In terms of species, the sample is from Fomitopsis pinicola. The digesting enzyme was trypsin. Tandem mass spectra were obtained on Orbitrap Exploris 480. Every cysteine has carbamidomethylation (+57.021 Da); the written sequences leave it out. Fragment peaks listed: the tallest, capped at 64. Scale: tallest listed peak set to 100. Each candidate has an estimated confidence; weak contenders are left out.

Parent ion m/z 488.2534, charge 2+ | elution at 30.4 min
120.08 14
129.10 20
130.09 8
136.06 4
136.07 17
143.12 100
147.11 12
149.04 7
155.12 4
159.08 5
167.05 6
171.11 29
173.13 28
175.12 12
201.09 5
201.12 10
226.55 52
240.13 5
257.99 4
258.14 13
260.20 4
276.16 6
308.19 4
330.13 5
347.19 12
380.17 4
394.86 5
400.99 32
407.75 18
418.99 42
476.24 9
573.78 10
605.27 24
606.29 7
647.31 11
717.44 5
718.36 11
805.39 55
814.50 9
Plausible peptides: {"GLSLEEAEK": 0.99}
Mods: none | Formula: C41H70N10O17 | Theoretical neutral mass: 974.4920 Da | Precursor error: +0.2 ppm | Explained intensity: 56% | Cleavages seen: 7 of 8 | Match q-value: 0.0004 | Neutral mass: 974.492 Da | Order not shown by the fragments: G1-L2
Explained peaks:
120.08 14 unknown
129.10 20 y1-H2O
130.09 8 y1-NH3
136.06 4 unknown
136.07 17 unknown
143.12 100 a2
147.11 12 y1
149.04 7 unknown
155.12 4 unknown
159.08 5 unknown
167.05 6 unknown
171.11 29 b2
173.13 28 int. LS-CO
175.12 12 unknown
201.09 5 int. EA
201.12 10 int. LS
226.55 52 unknown
240.13 5 b3-H2O
257.99 4 unknown
258.14 13 b3
260.20 4 unknown
276.16 6 y2
308.19 4 unknown
330.13 5 int. EEA
347.19 12 y3
380.17 4 unknown
394.86 5 unknown
400.99 32 unknown
407.75 18 unknown
418.99 42 unknown
476.24 9 y4
573.78 10 unknown
605.27 24 y5
606.29 7 unknown
647.31 11 unknown
717.44 5 unknown
718.36 11 y6
805.39 55 y7
814.50 9 unknown